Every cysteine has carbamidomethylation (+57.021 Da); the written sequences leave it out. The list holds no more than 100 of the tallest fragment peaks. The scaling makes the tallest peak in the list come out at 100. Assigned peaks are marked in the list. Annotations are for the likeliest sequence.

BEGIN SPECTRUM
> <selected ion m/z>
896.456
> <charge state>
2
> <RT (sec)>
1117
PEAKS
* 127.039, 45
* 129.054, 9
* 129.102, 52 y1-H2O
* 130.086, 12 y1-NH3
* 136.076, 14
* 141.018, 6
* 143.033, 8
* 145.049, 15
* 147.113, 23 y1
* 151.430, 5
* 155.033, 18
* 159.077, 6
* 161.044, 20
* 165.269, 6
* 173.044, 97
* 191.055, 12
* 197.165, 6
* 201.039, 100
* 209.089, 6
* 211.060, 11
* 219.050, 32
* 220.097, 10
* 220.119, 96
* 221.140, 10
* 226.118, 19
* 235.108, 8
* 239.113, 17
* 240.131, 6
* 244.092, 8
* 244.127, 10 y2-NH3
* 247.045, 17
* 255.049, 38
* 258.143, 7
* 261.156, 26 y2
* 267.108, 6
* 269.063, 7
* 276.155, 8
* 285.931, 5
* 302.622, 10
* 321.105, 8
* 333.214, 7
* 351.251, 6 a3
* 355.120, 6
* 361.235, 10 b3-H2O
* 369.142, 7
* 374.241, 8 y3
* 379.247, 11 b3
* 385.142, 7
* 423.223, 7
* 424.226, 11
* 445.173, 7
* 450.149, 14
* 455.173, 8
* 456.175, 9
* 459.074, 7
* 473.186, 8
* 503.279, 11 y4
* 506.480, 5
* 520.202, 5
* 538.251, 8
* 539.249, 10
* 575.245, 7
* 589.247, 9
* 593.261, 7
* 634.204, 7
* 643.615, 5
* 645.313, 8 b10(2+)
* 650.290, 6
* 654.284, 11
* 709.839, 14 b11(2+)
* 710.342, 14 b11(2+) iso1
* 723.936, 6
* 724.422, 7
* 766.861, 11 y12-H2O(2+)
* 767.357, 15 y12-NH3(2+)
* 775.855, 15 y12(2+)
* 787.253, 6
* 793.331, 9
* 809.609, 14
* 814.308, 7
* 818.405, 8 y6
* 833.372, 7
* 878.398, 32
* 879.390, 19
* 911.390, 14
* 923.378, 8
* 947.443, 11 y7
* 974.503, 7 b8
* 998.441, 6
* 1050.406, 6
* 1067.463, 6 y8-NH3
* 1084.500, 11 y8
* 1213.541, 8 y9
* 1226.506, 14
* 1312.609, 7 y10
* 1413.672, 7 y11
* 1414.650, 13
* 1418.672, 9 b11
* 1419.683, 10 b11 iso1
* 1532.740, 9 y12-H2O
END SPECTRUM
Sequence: KIHTVEHEWEELNK (0.99)
Mods: none | Molecular formula: C80H122N22O25 | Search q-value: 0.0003 | Protein match: Heat shock protein 90 (PF3D7_0708400, Q8IC05) | Taxon: Plasmodium falciparum | Observed mass: 1790.897 Da | Stretches of unproven order: K1-I2, W9-E10

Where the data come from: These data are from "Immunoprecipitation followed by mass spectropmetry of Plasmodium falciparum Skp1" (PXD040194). Sample source (organism): Plasmodium falciparum 3D7. The peptides come from proteins digested with trypsin. Note that the data were acquired on Q Exactive HF with HCD fragmentation.